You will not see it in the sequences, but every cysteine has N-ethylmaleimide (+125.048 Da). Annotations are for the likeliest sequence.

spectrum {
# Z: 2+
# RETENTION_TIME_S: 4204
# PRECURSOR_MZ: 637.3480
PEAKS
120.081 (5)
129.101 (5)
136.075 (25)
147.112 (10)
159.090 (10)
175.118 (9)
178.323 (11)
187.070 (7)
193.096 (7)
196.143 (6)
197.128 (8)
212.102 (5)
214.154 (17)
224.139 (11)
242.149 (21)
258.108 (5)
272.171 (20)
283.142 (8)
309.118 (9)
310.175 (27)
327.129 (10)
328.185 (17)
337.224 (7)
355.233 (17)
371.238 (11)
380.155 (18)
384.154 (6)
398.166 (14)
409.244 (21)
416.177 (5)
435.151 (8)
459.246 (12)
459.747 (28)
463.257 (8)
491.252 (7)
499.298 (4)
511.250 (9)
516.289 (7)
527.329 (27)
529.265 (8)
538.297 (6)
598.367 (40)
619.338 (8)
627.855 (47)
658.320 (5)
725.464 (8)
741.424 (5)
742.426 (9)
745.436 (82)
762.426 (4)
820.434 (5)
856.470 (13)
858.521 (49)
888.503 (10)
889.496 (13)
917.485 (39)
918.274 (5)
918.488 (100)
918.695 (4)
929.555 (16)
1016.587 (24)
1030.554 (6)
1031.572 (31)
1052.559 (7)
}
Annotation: 120.081 Imm-F; 175.118 y_1; 187.070 b_2; 258.108 b_3; 272.171 y_2; 327.129 b_4-H2O; 371.238 y_3; 398.166 b_5-H2O; 416.177 b_5; 511.250 b_6-H2O; 527.329 y_5; 529.265 b_6; 598.367 y_6; 658.320 b_7-H2O; 745.436 y_7; 858.521 y_8; 929.555 y_9; 1016.587 y_10
Proposed sequence: EGASALFAGVVPR
Chance of being right: 0.99
Molecular formula: C57H92N16O17
Theoretical neutral mass: 1272.6826 Da
Precursor mass error: -0.9 ppm
Cleavages seen: 10 of 12
Residues the ladder does not order: E1-G2, G9-V10

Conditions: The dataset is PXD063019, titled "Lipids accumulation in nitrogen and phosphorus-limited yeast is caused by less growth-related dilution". The study covers Yarrowia lipolytica and Rhodotorula toruloides. Experimental condition: strain: IFO0880; material: cells; method: label-free data-dependent acquisition, Orbitrap Fusion Lumos. For digestion, trypsin was used. The experiment used HCD for fragmentation.